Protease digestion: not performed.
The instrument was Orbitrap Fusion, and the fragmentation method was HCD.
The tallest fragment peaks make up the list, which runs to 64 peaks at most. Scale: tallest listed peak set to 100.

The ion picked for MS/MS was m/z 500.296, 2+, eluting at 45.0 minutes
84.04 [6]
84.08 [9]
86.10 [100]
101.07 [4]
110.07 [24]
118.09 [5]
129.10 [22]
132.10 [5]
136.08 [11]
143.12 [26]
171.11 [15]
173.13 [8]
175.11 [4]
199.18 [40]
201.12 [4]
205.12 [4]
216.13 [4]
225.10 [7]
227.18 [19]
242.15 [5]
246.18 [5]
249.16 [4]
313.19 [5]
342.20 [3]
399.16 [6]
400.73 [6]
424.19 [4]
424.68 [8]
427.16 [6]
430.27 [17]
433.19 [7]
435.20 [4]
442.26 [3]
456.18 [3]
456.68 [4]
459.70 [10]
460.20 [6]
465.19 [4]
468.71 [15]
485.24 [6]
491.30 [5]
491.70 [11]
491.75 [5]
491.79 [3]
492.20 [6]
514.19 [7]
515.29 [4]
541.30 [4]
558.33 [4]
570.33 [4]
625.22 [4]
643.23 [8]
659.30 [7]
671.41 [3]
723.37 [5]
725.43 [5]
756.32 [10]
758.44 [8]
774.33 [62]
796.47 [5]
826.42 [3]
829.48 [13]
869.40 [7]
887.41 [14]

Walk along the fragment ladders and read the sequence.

The precursor sits at m/z 500.296 with charge 2+, so the neutral mass is 998.577 Da.

y series, reading in from the C-terminus, initial value water plus a proton (19.018):
y1 118.09: +99.07 = V
y2 246.18: +128.09 = K
y4 430.27: +184.09 = a gap that could be P + S
y5 558.33: +128.06 = Q
y6 671.41: +113.08 = L/I
y7 758.44: +87.03 = S
y8 829.48: +71.04 = A
Subtract the last y ion from the whole peptide (MH+): 170.10 = a gap that could be A + V, or G + L/I

The b-ion series, read from the N-terminus, with a start of 1.007 (one proton):
b2 171.11: +170.10 = a gap that could be A + V, or G + L/I
b3 242.15: +71.04 = A
b? 570.33: +328.18 = residues left unassigned

Partial sequence: [170.10 Da]ASLQ[184.09 Da]KV. L is written for L/I.

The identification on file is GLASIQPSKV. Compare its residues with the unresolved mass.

The gap of 170.10 is GL, calculated 170.106.
The gap of 184.09 is PS, calculated 184.085.
Its calculated mass is 998.576 Da, and the precursor gives 998.577.

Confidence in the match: 99%
Peaks accounted for:
118.09	y1
246.18	y2
430.27	y4
558.33	y5
671.41	y6
758.44	y7
829.48	y8
171.11	b2
242.15	b3
570.33	b6
541.30	y5-NH3
143.12	a2
491.30	parent-H2O²⁺
313.19	PSK internal
84.04	imm(Q-NH3)
84.08	imm(K-NH3)
86.10	imm(L/I)
101.07	imm(Q)
Another precursor seems to contribute: LLDSSHSEL, 2+, precursor 500.75. Ions: y1 132.10, b2 227.18, b3 342.20, y4 485.24, y6 659.30, y7 774.33, b8 869.40, y8 887.41